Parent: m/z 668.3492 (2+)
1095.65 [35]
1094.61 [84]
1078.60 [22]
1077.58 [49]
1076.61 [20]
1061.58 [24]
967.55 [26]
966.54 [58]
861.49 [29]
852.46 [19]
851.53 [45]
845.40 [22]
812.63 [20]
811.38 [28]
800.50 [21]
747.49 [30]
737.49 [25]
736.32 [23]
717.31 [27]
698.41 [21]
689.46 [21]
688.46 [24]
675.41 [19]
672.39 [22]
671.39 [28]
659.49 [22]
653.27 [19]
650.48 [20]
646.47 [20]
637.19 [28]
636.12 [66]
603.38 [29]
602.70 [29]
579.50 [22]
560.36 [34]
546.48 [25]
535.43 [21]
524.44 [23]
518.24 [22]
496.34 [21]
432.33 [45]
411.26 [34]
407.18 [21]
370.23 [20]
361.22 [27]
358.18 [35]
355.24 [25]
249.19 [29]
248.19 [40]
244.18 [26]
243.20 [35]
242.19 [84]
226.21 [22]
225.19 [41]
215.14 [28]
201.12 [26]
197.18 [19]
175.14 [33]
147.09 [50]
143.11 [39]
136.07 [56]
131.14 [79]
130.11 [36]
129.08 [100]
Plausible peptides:
1) LQQDYQQALTK	99%
Calculated monoisotopic mass: 1334.6830 Da | Error: +0.6 ppm | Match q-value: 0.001 | Precursor neutral mass: 1334.684 Da | Order taken from the database: L1-Q2
Annotation: 129.08: y1-H2O, 136.07: immonium Y, 147.09: y1, 225.19: b2-NH3, 242.19: b2, 248.19: y2, 361.22: y3, 370.23: b3, 432.33: y4, 560.36: y5, 659.49: precursor-H2O++, 671.39: y6-NH3, 688.46: y6, 851.53: y7, 852.46: y7 13C, 966.54: y8, 967.55: y8 13C, 1076.61: y9-H2O, 1094.61: y9, 1095.65: y9 13C

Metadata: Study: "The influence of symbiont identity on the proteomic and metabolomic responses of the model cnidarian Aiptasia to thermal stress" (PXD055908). Sample source (organism): Exaiptasia diaphana. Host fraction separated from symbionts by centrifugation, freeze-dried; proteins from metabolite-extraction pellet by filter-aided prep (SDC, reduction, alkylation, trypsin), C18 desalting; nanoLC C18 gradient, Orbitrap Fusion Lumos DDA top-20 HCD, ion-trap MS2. Digestion: trypsin. Data were collected with HCD fragmentation on Orbitrap Fusion Lumos. Fragment masses are of low resolution, good to about 0.5 m/z.